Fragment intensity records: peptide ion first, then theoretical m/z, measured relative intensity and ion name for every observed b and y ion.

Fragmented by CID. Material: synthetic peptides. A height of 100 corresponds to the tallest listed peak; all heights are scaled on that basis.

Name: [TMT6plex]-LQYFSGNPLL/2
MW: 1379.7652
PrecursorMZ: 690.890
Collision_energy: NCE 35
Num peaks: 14
342.239 37 y3
343.254 9 b1
456.282 4 y4
471.313 9 b2
513.303 4 y5
600.335 17 y6
634.376 22 b3
747.404 15 y7
781.445 30 b4
868.477 9 b5
910.467 6 y8
925.498 6 b6
1038.526 6 y9
1039.541 100 b7

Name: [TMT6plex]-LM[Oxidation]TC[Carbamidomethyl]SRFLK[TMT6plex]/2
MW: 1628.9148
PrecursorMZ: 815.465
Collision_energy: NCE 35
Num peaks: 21
343.254 38 b1
376.276 100 y1
396.768 5 y4²⁺
489.360 24 y2
490.290 19 b2
497.754 14 b6²⁺
520.300 24 y6²⁺
571.288 24 b7²⁺
591.337 10 b3
627.830 33 b8²⁺
636.428 71 y3
644.341 19 y8²⁺
751.368 71 b4
792.529 71 y4
879.561 33 y5
994.501 24 b6
1039.592 38 y6
1140.640 52 y7
1141.570 24 b7
1254.654 76 b8
1287.675 38 y8

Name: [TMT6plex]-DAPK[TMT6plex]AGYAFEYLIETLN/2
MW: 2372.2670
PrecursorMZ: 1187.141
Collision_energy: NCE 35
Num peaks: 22
345.197 3 b1
416.234 1 b2
616.856 2 b8²⁺
690.390 7 b9²⁺
754.911 31 b10²⁺
836.443 62 b11²⁺
870.545 3 b4
892.985 100 b12²⁺
941.582 3 b5
949.527 40 b13²⁺
998.604 1 b6
1014.048 40 b14²⁺
1015.046 48 y16²⁺
1064.572 21 b15²⁺
1121.114 6 b16²⁺
1161.667 3 b7
1232.704 5 b8
1379.772 5 b9
1508.815 7 b10
1671.878 3 b11
1784.962 5 b12
1898.046 2 b13

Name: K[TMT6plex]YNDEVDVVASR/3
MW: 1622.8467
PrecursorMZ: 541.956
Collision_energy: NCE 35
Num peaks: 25
175.119 18 y1
262.151 16 y2
318.189 1 b3²⁺
333.188 23 y3
373.214 9 y7²⁺
375.703 6 b4²⁺
432.257 44 y4
437.735 1 y8²⁺
440.224 38 b5²⁺
489.758 78 b6²⁺
495.249 12 y9²⁺
521.328 74 b2
531.325 55 y5
547.272 4 b7²⁺
552.270 6 y10²⁺
596.806 61 b8²⁺
633.802 4 y11²⁺
635.371 10 b3
646.352 100 y6
681.859 40 b10²⁺
725.375 29 b11²⁺
745.420 17 y7
750.398 4 b4
874.463 4 y8
879.441 5 b5